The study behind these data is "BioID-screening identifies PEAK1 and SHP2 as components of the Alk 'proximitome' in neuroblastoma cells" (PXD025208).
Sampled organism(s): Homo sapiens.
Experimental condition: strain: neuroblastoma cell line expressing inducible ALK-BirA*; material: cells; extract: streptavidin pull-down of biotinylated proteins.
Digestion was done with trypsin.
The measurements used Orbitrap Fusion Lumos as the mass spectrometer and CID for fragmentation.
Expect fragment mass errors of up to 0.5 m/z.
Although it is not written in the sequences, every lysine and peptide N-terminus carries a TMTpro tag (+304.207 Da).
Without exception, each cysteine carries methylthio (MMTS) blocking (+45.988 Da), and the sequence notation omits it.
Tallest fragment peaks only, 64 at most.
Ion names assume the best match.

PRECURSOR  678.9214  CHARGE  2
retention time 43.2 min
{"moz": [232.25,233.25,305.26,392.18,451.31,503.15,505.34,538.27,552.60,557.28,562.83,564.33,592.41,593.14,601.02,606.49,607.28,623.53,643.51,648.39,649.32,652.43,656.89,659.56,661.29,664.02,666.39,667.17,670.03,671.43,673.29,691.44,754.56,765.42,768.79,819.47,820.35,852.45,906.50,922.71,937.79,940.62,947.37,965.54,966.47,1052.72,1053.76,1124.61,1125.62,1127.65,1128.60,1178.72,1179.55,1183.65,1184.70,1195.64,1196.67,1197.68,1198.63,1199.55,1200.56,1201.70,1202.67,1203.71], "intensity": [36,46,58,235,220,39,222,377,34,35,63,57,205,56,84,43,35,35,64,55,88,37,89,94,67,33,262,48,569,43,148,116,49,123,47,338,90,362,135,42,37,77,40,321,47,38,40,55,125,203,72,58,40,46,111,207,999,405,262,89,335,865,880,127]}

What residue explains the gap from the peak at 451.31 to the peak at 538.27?
The distance between the peaks is 86.96, which fits the residue mass of serine (S), 87.03.

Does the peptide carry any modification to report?
No reportable modification.

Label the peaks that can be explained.
451.31 (y1+), 538.27 (y2+), 666.39 (y3+), 765.42 (y4+), 852.45 (y5+), 965.54 (y6+), 392.18 (b1+), 505.34 (b2+), 592.41 (b3+), 691.44 (b4+), 819.47 (b5+), 906.50 (b6+), 648.39 (y3-H2O+), 649.32 (y3-NH3+), 564.33 (a3+), 670.03 (precursor-H2O++), 820.35 (b5+ 13C), 966.47 (y6+ 13C)

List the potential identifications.
SLSVQSK
Confidence in the match: confident

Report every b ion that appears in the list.
b1, b2, b3, b4, b5 and b6.

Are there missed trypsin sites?
Count: 0.